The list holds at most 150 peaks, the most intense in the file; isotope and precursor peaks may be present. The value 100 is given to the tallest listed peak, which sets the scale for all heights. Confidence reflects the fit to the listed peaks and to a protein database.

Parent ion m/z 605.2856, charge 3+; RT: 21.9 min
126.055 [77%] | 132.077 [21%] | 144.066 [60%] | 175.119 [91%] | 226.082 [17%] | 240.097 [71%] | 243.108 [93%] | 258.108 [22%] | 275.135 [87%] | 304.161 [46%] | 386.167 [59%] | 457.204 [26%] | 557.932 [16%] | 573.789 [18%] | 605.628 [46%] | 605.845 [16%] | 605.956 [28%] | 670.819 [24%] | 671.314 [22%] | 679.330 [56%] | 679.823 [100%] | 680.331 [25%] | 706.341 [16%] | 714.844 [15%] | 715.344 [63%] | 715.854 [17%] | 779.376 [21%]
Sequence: (+42.01)-TNQAPDEAAREREER [fairly confident, 90%]
Calculated monoisotopic mass: 1812.8351 Da
Precursor mass error: -0.1 ppm
Backbone bonds with an ion: 6 of 14
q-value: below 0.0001
Measured neutral mass: 1812.835 Da
Order not fixed by the main ion series: P5-E13
Interpreted peaks:
144.07 b1
175.12 y1
240.10 b2-18
243.11 int NQ
258.11 b2
304.16 y2
386.17 b3
457.20 b4
679.33 y11^2+
714.84 y12^2+

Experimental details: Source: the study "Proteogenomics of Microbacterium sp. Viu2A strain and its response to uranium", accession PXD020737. The analysed material came from Microbacterium sp. The sample: strain: Viu2A. The peptides result from digestion with trypsin. Tandem mass spectra were obtained on Q Exactive HF.